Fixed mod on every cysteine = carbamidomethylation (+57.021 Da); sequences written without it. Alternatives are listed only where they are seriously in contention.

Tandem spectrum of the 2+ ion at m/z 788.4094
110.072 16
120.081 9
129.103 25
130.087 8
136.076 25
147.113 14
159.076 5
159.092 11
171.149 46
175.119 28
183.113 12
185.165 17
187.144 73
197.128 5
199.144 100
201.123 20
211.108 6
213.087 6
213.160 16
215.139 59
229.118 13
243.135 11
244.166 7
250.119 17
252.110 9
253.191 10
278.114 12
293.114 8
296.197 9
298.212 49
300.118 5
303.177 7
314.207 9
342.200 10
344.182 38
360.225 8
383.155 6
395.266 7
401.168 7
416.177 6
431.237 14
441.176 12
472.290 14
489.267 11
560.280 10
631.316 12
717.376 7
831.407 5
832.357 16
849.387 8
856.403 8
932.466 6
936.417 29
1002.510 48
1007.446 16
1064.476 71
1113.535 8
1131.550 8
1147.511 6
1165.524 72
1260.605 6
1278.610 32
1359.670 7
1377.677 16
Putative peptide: VVVLTGASW(diox)AEQQR (probable, 90%)
Molecular formula: C68H110N20O23
Mass error: -0.6 ppm
Backbone bonds with an ion: 12 of 13
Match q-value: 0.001
Source protein: E1 ubiquitin-activating enzyme (LOC118269427, A0A2H1X2R9)
What each peak is:
- y1, 175.119
- y2, 303.177
- y3, 431.237
- y4, 560.280
- y5, 631.316
- y6, 849.387
- y7, 936.417
- y8, 1007.446
- y9, 1064.476
- y10, 1165.524
- y11, 1278.610
- y12, 1377.677
- b2, 199.144
- b3, 298.212
- y6-NH3, 832.357
- y10-H2O, 1147.511
- y11-H2O, 1260.605
- y12-H2O, 1359.670
- a2, 171.149
- internal TG, 159.076
- internal VL-CO, 185.165
- internal LT-CO, 187.144
- internal LT-H2O, 197.128
- internal VL, 213.160
- internal LT, 215.139
- internal VLT-H2O, 296.197
- internal VLT, 314.207
- immonium W, 159.092

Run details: Species listed for the study: Spodoptera frugiperda and Trichoplusia ni. The sample: strain: Sf21; material: cells; extract: tryptic peptides, high pH reversed-phase prefractionated; method: MaxQuant Andromeda peak list, HCD FTMS. Proteolysis was carried out with trypsin. Fragments with a clear isotope pattern were recalculated as singly charged ions.